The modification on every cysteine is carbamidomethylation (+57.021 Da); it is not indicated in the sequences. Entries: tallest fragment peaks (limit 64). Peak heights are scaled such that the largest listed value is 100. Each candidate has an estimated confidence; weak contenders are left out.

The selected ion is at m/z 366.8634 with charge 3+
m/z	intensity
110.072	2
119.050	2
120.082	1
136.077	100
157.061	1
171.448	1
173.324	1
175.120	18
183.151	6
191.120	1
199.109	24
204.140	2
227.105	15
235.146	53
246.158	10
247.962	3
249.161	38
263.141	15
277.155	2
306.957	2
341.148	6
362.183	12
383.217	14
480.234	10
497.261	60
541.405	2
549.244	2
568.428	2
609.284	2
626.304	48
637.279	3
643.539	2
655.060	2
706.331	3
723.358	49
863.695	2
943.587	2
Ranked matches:
* VYLPENHAR	confident, 99%
Elemental formula: C49H75N15O14 | Precursor mass error: +6.0 ppm | Bond coverage: 7 of 8 | Protein match: 1-aminocyclopropane-1-carboxylate synthase-like protein 1 (ACCS, Q96QU6) | Protein positions: 376-384 | Organism: Homo sapiens | Residues the ladder does not order: V1-Y2
Peaks accounted for:
110.072 imm. H
136.077 imm. Y
175.120 y1
199.109 int PE-CO
227.105 int PE
235.146 a2
246.158 y2
249.161 int YL-CO
263.141 b2
277.155 int YL
341.148 int PEN
362.183 y6^2
383.217 y3
480.234 y4-NH3
497.261 y4
549.244 int PENHA
626.304 y5
706.331 y6-NH3
723.358 y6

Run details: Species: Homo sapiens. Fragmentation: HCD.